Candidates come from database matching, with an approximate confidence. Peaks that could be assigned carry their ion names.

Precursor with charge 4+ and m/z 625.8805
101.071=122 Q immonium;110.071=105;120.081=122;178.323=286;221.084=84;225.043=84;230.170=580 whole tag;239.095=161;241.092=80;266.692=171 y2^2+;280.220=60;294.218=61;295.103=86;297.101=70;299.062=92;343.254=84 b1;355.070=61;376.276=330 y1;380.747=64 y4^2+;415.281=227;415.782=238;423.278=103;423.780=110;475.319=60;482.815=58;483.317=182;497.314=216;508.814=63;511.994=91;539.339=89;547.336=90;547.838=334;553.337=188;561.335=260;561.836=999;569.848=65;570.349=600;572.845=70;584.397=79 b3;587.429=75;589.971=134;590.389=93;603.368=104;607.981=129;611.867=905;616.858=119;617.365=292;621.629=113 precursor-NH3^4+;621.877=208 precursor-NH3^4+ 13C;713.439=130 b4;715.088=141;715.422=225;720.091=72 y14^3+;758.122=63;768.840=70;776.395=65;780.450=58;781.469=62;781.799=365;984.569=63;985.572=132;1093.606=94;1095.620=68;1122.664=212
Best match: [TMT6plex]-IQLELNQVK[TMT6plex]SEIDRK[TMT6plex] (prob. 0.90)
Modified residues: a TMT 6/10/11-plex tag on the N-terminus, a TMT 6/10/11-plex tag on K9 and a TMT 6/10/11-plex tag on K15
Theoretical neutral mass: 2499.4993 Da
Error: -2.6 ppm
Matched intensity: 18%
Bond coverage: 6 of 14
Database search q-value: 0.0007
Order not shown by the fragments: Q2-L3, L5-E11, I12-D13

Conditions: The specimen is from Mus musculus. The sample: strain: C57BL/6J; material: quadriceps muscle; extract: TiO2 phosphopeptide enrichment (acetyl-lysine flow-through); sex: female; mixed groups: young, aged, aged + Corylin, pooled reference. Cleavage enzyme: trypsin. The mass spectrometer used for acquisition was Orbitrap Fusion Lumos.